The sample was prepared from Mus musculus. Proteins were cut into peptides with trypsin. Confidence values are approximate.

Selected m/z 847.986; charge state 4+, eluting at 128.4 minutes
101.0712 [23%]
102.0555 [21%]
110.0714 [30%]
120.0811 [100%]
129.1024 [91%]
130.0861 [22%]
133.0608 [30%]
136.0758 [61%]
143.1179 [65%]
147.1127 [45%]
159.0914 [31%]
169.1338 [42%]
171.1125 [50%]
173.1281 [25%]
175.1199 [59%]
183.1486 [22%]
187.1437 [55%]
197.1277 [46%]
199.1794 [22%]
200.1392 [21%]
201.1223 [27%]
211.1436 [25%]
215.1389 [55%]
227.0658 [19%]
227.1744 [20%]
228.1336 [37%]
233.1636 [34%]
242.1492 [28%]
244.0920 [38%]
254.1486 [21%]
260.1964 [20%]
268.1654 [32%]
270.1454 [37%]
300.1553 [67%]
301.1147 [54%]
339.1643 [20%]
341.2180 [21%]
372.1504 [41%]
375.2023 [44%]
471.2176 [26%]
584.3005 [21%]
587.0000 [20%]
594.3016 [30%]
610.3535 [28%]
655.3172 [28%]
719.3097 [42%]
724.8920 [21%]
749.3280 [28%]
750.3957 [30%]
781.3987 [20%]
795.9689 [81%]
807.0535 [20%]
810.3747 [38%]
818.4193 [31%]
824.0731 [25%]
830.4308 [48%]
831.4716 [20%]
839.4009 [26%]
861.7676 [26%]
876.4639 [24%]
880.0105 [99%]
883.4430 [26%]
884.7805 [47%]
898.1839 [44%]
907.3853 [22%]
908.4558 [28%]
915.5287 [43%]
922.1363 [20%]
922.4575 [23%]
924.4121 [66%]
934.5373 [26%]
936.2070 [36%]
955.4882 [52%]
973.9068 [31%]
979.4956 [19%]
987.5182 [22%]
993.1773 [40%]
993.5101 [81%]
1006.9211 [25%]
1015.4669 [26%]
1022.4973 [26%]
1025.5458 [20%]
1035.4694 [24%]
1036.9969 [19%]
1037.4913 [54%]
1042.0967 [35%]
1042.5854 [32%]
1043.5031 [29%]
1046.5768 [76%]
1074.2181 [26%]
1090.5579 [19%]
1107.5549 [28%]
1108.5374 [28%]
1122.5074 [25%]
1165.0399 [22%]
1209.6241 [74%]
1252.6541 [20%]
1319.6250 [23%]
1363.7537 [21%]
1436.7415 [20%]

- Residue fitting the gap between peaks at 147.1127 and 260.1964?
  Gap: 113.0837 | Match: leucine or isoleucine (L/I) | Residue mass: 113.0841

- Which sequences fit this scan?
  {"DQGAVLLGPVKDLGPVAPAPIKVQDHIASELLK": "99%"}

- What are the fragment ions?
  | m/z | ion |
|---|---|
| 880.0105 | y_16²⁺ |
| 129.1024 | y_1-H2O |
| 795.9689 | y_14²⁺ |
| 187.1437 | y_3²⁺ |
| 301.1147 | b_3 |
| 147.1127 | y_1 |
| 898.1839 | y_26³⁺ |
| 915.5287 | y_17²⁺ |
| 372.1504 | b_4 |
| 244.0920 | b_2 |
| 228.1336 | int GAV |
| 1042.0967 | y_20²⁺ |
| 268.1654 | int LGP |
| 110.0714 | imm. H |
| 610.3535 | int PVKDLG |
| 471.2176 | b_5 |
| 101.0712 | imm. Q |
| 130.0861 | y_1-NH3 |
| 341.2180 | int GAVL |
| 102.0555 | imm. E |
| 1363.7537 | b_14 |
| 254.1486 | int GPV |
| 584.3005 | b_6 |
| 831.4716 | y_15²⁺ |
| 260.1964 | y_2 |
| 587.0000 | y_16³⁺ |
| 1025.5458 | y_9 |
| 227.0658 | b_2-NH3 |

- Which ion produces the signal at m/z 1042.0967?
  The peak at m/z 1042.0967 is the ion y_20²⁺, which here means the last 20 residues (GPVAPAPIKVQDHIASELLK), charge 2+.